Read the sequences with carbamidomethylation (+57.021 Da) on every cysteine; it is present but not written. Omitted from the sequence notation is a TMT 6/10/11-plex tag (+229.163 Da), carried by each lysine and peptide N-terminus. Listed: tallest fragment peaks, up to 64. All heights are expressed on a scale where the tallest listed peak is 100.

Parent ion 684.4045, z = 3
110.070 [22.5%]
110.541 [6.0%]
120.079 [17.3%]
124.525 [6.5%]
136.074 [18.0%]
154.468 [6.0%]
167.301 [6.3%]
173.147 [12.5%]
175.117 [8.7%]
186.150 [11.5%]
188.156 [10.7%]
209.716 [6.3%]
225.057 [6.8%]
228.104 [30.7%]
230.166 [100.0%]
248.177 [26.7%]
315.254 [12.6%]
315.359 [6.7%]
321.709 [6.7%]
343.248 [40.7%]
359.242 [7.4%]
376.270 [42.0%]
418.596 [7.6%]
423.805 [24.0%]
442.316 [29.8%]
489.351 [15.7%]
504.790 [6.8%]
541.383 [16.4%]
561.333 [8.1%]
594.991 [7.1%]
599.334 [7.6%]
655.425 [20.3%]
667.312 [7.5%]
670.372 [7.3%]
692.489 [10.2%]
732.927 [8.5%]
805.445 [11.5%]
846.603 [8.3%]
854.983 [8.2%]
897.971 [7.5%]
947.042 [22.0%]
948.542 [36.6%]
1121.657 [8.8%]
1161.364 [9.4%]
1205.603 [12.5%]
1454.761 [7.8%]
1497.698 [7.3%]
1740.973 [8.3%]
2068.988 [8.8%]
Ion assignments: [(120.079, "immonium F"), (230.166, "cleaved tag"), (315.254, "a1"), (343.248, "b1"), (359.242, "y1-17"), (376.270, "y1"), (423.805, "y3^2"), (442.316, "b2"), (489.351, "y2"), (541.383, "b3"), (561.333, "y5^2"), (655.425, "b4"), (805.445, "y9^2"), (846.603, "y3"), (854.983, "y10^2"), (1121.657, "y5"), (1205.603, "b8")]
Likeliest peptide: LVVNFQCDKLK
Chance of being right: 99%
Not ruled out: none close
Modifications: only the fixed ones | Explained intensity: 51% | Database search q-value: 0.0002 | Protein: Protein-glutamine gamma-glutamyltransferase 2 (Tgm2, P21981) | Protein's organism: Mus musculus | Measured neutral mass: 2050.192 Da | Stretches of unproven order: F5-Q6, C7-D8

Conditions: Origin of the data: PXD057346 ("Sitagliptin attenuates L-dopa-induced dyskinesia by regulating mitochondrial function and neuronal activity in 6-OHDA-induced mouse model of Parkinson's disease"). The sample was taken from Mus musculus. The sample: run type: fraction series; material: striatum; mixed conditions: vehicle + L-dopa and sitagliptin + L-dopa; fraction: fraction 03. The enzyme used for digestion was trypsin. Precursors were fragmented using HCD; instrument: Orbitrap Exploris 240.